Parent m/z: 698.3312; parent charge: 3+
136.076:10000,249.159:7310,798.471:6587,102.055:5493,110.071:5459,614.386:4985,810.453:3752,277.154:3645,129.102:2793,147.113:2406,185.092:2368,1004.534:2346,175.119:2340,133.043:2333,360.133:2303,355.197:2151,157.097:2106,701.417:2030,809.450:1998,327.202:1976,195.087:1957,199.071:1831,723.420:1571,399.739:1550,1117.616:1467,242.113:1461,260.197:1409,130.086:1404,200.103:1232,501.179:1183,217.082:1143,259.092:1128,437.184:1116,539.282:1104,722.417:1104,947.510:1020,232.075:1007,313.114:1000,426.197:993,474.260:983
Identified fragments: 147.113 = y1+ +K | 260.197 = y2+ +L | 614.386 = y6+ | 701.417 = y7+ +S | 798.471 = y8+ +P | 399.739 = y8++ | 277.154 = b2+ +LY | 437.184 = b3+ +C[+57.0215] | 129.102 = y1-H2O+ | 130.086 = y1-NH3+ | 249.159 = a2+ | 157.097 = internal-PS-CO | 185.092 = internal-PS | 199.071 = internal-SE-H2O | 200.103 = internal-AQ | 217.082 = internal-SE | 232.075 = internal-C[+57.0215]A | 242.113 = internal-PSG | 259.092 = internal-EE | 355.197 = internal-PSGI | 360.133 = internal-C[+57.0215]AQ | 426.197 = internal-PSPSG | 539.282 = internal-PSPSGI | 102.055 = E immonium | 133.043 = C(cam) immonium | 136.076 = Y immonium
Leading candidate: LYC[+57.0215]AQAEGGSEEPSPSGILK
How sure: 90%
PTMs: carbamidomethylation on C3
Formula: C89H141N23O33S
Theoretical neutral mass: 2091.9783 Da
Precursor error: -3.1 ppm
Share of listed intensity explained: 72%
Cleavages seen: 7 of 19
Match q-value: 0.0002
Observed mass: 2091.972 Da
Residues whose order the peaks leave open: L1-Y2, A4-E12, P15-I18

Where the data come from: Taxonomy: Rattus norvegicus. The study defines the protein composition of scent marks deposited by female rats and compares it with voided urine and clitoral gland extracts to identify the tissue origin of scent proteins. Samples come from Brown Norway and Wistar Han laboratory females and from wild-caught females, and were analysed by label-free quantitative proteomics. Cleaved with trypsin.